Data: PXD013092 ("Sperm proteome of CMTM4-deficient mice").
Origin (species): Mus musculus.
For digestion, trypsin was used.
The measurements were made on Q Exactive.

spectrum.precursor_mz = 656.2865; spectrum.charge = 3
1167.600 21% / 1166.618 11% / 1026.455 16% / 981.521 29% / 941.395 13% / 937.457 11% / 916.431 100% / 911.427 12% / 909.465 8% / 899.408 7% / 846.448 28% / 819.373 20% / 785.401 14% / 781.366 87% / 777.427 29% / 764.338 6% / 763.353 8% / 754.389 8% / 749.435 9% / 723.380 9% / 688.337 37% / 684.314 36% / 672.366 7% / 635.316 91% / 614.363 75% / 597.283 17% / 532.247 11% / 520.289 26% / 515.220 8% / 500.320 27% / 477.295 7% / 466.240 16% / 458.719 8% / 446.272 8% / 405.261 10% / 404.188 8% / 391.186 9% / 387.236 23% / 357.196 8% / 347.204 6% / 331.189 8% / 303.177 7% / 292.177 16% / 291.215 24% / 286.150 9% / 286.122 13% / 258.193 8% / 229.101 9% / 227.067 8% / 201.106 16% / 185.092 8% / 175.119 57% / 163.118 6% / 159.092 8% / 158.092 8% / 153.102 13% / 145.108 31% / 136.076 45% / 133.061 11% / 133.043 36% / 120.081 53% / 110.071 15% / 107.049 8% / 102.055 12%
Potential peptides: {"(itraq4)-FLDDFEDC(cam)PSMYQR": "almost certain"}
Molecular formula: C83[13C]3H123N20[15N]O28S2; Precursor mass error: +0.9 ppm; Cleavages seen: 12 of 13; From protein: Gamma-glutamylaminecyclotransferase (Ggact, Q923B0); Location: 77-90; Observed mass: 1965.838 Da; Stretches of unproven order: F5-E6
Matched peaks:
imm E: 102.055
imm F: 120.081
imm C(cam): 133.043
imm Y: 136.076
cleaved tag: 145.108
y1-NH3: 158.092
y1: 175.119
int(PS): 185.092
y2-NH3: 286.150
b1: 292.177
y2: 303.177
y6++: 391.186
b2: 405.261
y3: 466.240
b3: 520.289
y4: 597.283
b4: 635.316
y5: 684.314
y6-H2O: 763.353
y6-NH3: 764.338
y6: 781.366
b6: 911.427
y7: 941.395
b7: 1026.455